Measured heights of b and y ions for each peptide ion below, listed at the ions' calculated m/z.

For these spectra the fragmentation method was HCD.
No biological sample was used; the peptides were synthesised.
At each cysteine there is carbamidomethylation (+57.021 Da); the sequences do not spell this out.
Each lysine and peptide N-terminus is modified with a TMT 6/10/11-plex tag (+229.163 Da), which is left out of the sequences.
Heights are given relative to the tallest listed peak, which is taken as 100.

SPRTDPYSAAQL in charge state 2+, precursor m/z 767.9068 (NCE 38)
132.10	6	y1
260.16	16	y2
317.20	26	b1
331.20	6	y3
442.25	6	b6(2+)
523.78	16	b7(2+)
567.29	48	b8(2+)
570.36	6	b3
602.81	77	b9(2+)
638.33	68	b10(2+)
702.36	52	b11(2+)
749.38	13	y7
786.43	100	b5
1046.55	3	b7
1133.58	6	b8
1204.62	10	b9
1218.61	6	y11
1275.65	13	b10

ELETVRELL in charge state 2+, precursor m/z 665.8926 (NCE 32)
132.10	12	y1
245.19	26	y2
359.21	73	b1
374.23	11	y3
472.30	24	b2
479.28	100	b6(2+)
543.80	89	b7(2+)
600.35	94	b8(2+)
601.34	67	b3
629.40	12	y5
702.39	54	b4
730.45	49	y6
801.46	31	b5
859.49	17	y7
972.57	48	y8

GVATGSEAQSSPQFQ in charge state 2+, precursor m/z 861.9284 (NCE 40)
147.08	61	y1
287.19	30	b1
294.14	58	y2
386.26	63	b2
422.20	3	y3
457.30	67	b3
519.26	24	y4
558.34	42	b4
615.37	40	b5
702.40	48	b6
831.44	100	b7
902.48	55	b8
1030.54	39	b9
1117.57	13	b10
1204.60	6	b11

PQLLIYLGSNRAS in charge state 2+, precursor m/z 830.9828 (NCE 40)
327.22	6	b1
455.28	70	b2
568.37	63	b3
591.28	19	y6
667.88	38	y12(2+)
681.45	100	b4
704.37	11	y7
742.94	16	b11(2+)
794.53	63	b5
867.43	30	y8
957.60	30	b6
980.52	22	y9
1070.68	8	b7
1093.60	21	y10
1206.68	14	y11

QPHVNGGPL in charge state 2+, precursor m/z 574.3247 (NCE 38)
229.15	100	y2
286.18	10	y3
343.20	2	y4
346.21	19	b4(2+)
358.23	57	b1
403.23	31	b5(2+)
431.74	31	b6(2+)
455.28	8	b2
457.24	2	y5
460.25	49	b7(2+)
508.78	12	b8(2+)
556.31	1	y6
592.34	49	b3
691.41	12	b4
790.42	4	y8
805.45	5	b5
862.47	5	b6
919.49	13	b7

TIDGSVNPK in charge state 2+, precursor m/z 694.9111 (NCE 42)
331.22	37	b1
376.28	31	y1
444.30	10	b2
473.33	100	y2
559.33	49	b3
587.37	20	y3
616.35	12	b4
686.44	6	y4
703.38	35	b5
773.47	4	y5
802.45	13	b6
830.49	15	y6
916.49	28	b7
945.52	4	y7
1058.60	5	y8

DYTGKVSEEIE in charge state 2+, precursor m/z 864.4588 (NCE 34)
148.06	4	y1
261.14	5	y2
345.20	64	b1
508.26	21	b2
512.30	30	b5(2+)
561.83	19	b6(2+)
605.35	15	b7(2+)
609.31	15	b3
666.33	7	b4
669.87	51	b8(2+)
734.39	100	b9(2+)
790.93	25	b10(2+)
1023.59	4	b5
1119.61	6	y8
1122.66	3	b6
1220.66	4	y9
1383.72	7	y10

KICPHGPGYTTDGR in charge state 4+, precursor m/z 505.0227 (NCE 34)
175.12	7	y1
232.14	98	y2
294.22	2	b1(2+)
347.17	24	y3
350.76	14	b2(2+)
365.56	45	b5(3+)
384.56	55	b6(3+)
416.91	7	b7(3+)
430.78	86	b3(2+)
433.70	52	y8(2+)
435.92	43	b8(3+)
448.22	26	y4
462.21	19	y9(2+)
479.30	12	b4(2+)
490.28	17	b9(3+)
523.96	7	b10(3+)
547.83	100	b5(2+)
549.26	55	y5
576.34	60	b6(2+)
595.98	33	b12(3+)
653.38	5	b8(2+)
712.33	19	y6
734.91	2	b9(2+)
769.35	40	y7
860.54	2	b3
866.40	21	y8
923.42	17	y9

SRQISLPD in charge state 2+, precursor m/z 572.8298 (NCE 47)
231.10	100	y2
317.20	6	b1
357.73	6	b4(2+)
401.24	24	b5(2+)
457.78	2	b6(2+)
473.30	22	b2
601.36	8	b3
714.45	6	b4
801.48	12	b5